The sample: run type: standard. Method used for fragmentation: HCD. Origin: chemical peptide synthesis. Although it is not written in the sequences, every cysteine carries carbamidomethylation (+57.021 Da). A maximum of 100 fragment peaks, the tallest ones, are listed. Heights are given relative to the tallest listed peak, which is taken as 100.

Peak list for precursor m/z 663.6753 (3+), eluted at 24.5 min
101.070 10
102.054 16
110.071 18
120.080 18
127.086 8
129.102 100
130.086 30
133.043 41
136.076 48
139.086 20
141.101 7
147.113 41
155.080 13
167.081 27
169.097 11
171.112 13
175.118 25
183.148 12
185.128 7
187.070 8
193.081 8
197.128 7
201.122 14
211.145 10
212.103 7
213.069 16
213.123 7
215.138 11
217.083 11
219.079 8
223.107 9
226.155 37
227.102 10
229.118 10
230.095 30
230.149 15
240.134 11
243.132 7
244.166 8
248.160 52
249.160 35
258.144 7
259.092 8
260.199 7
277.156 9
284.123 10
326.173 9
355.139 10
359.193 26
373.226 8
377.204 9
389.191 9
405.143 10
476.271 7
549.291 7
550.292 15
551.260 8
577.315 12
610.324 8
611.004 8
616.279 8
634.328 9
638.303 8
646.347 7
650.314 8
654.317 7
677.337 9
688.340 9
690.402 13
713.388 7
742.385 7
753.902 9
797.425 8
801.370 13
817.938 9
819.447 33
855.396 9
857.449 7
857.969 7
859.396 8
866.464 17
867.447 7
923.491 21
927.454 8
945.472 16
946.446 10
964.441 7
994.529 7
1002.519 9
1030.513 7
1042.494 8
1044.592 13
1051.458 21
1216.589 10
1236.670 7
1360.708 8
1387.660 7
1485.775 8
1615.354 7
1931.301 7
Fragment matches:
| m/z | ion |
|---|---|
| 147.11 | y1 |
| 248.16 | y2 |
| 377.20 | y3 |
| 476.27 | y4 |
| 577.32 | y5 |
| 690.40 | y6 |
| 819.45 | y7 |
| 1044.59 | y9 |
| 753.90 | y13++ |
| 817.94 | y14++ |
| 866.46 | y15++ |
| 355.14 | b3 |
| 650.31 | b11++ |
| 129.10 | y1-H2O |
| 130.09 | y1-NH3 |
| 230.15 | y2-H2O |
| 359.19 | y3-H2O |
| 857.45 | y15-H2O++ |
| 133.04 | a1 |
| 230.10 | a2 |
| 373.23 | internal PKF |
| 688.34 | internal PKFSNN |
| 102.05 | imm(E) |
| 120.08 | imm(F) |
Shortlist:
1. CPPKFSNNPKELTVETK (firm, 99%)
Molecular formula: C87H141N23O28S
Calculated monoisotopic mass: 1988.0037 Da
Precursor error: +0.2 ppm
Order not shown by the fragments: C1-P2, F5-N8, P9-K10